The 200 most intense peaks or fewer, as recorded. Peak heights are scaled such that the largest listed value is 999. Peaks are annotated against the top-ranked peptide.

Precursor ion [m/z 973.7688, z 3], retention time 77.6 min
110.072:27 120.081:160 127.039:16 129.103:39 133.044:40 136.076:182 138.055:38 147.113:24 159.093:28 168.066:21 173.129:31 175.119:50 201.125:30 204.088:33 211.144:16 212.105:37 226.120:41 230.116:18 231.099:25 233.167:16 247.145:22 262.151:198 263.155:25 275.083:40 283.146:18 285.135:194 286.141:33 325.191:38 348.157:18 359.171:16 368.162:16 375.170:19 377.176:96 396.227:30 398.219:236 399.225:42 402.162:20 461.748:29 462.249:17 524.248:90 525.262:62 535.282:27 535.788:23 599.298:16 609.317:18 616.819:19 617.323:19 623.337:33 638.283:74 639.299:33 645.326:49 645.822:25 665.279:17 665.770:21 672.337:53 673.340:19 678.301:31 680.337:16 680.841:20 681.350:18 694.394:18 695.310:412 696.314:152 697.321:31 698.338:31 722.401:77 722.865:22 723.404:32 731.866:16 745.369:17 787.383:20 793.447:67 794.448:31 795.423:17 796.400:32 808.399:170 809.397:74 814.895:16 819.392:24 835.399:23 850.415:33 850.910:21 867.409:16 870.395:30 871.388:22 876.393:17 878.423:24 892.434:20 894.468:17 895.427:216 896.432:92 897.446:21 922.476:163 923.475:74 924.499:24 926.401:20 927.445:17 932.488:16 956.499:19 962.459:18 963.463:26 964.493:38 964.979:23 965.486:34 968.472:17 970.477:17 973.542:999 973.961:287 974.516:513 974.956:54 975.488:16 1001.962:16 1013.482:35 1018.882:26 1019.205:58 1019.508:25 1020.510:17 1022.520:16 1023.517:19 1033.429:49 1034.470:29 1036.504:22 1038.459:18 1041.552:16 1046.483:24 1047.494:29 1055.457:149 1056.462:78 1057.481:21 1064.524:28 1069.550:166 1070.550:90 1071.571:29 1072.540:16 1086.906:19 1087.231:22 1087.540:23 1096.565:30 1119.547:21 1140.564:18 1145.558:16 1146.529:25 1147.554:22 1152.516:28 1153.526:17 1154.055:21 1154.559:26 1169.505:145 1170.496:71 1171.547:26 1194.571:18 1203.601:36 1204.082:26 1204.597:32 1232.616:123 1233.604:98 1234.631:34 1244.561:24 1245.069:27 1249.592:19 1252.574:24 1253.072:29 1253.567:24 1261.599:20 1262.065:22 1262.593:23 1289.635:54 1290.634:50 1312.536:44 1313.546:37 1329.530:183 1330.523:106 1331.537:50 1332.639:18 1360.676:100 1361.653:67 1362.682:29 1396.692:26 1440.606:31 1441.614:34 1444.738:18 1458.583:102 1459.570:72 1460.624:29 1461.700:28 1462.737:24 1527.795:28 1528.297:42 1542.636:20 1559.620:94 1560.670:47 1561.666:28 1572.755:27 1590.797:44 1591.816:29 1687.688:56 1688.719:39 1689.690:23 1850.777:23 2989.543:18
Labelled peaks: 110.072 is Imm-H | 120.081 is Imm-F | 133.044 is Imm-C(cam) | 136.076 is Imm-Y | 173.129 is int(SL-CO) | 175.119 is y1 | 201.125 is int(SL) | 211.144 is int(IP) | 212.105 is int(GAT-H2O) | 226.120 is int(PQ) | 230.116 is int(GAT) | 231.099 is int(TE) | 262.151 is y2 | 263.155 is y2 isotope | 275.083 is int(C[Carbamidomethyl]N) | 285.135 is b2 | 286.141 is b2 isotope | 325.191 is int(PQV) | 348.157 is y6++ | 359.171 is y3-H2O | 368.162 is int(FYG) | 377.176 is y3 | 396.227 is int(PQVA) | 398.219 is b3 | 399.225 is b3 isotope | 461.748 is b8++ | 462.249 is b8++ isotope | 524.248 is y4 | 535.282 is b9++ | 535.788 is b9++ isotope | 616.819 is b10++ | 617.323 is b10++ isotope | 623.337 is b5 | 638.283 is y5 | 645.326 is b11++ | 645.822 is b11++ isotope | 665.279 is y11++ | 672.337 is b12-NH3++ | 680.841 is b12++ | 695.310 is y6 | 696.314 is y6 isotope | 697.321 is y6 2nd isotope | 722.401 is b6 | 722.865 is b13-NH3++ | 723.404 is b6 isotope | 787.383 is b14-NH3++ | 793.447 is b7 | 794.448 is b7 isotope | 808.399 is y7 | 809.397 is y7 isotope | 895.427 is y8 | 896.432 is y8 isotope | 922.476 is b8 | 923.475 is b8 isotope | 1041.552 is a9 | 1055.457 is y9 | 1056.462 is y9 isotope | 1069.550 is b9 | 1070.550 is b9 isotope | 1169.505 is y10 | 1232.616 is b10 | 1289.635 is b11 | 1290.634 is b11 isotope | 1329.530 is y11 | 1330.523 is y11 isotope | 1331.537 is y11 2nd isotope | 1360.676 is b12 | 1458.583 is y12 | 1461.700 is b13 | 1559.620 is y13 | 1572.755 is b14-H2O | 1687.688 is y15 | 1850.777 is y16
Candidate: FHIPQVAEFYGATEC[Carbamidomethyl]NC[Carbamidomethyl]SLGNFDSR (0.99)
Elemental formula: C127H183N35O41S2; Theoretical neutral mass: 2918.2752 Da; Precursor mass error: +3.2 ppm; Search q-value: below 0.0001; Protein: Long-chain fatty acid transport protein 4 (Slc27a4, Q91VE0); Residues: 375-399

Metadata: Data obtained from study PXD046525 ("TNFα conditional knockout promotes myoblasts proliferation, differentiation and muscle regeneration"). This one is from Mus musculus. Conditions of this sample: material: primary myoblasts; genotype: floxed control (Tnf flox); time: 2 days differentiation; extract: cytoplasmic protein fraction. Digestion: trypsin. Mass spectrometer: Orbitrap Exploris 480. Fragmentation method: HCD.